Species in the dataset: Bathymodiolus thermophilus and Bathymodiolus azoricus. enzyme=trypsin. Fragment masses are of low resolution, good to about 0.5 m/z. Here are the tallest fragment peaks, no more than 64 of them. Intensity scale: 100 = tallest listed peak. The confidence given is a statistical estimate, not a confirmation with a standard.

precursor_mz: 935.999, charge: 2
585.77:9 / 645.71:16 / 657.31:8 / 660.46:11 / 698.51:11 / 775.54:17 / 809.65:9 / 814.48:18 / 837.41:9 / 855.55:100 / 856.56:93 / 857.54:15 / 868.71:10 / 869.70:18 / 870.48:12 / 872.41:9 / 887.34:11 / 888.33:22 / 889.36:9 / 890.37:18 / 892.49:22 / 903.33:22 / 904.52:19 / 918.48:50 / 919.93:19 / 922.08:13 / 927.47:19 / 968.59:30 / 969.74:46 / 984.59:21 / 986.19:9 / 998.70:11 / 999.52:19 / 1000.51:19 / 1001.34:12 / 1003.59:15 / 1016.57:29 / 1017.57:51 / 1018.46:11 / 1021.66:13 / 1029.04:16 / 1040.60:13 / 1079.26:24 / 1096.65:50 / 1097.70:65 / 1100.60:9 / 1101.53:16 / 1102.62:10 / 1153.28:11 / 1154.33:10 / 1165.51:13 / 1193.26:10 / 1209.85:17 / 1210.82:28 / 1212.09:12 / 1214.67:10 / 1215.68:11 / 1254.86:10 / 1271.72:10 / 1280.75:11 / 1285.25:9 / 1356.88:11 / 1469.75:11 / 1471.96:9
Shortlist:
* DADVNFLGALPLEIDIR (high)
PTMs: none
Monoisotopic mass: 1869.9836 Da
Matched intensity: 24%
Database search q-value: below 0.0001
Observed mass: 1869.983 Da
Assigned peaks:
- y7, 855.55
- y10, 1096.65
- y8, 968.59
- b10, 1016.57
- b10-NH3, 999.52
- b8-H2O, 814.48
- b7, 775.54
- y11, 1209.85
- y9-H2O, 1021.66
- y12, 1356.88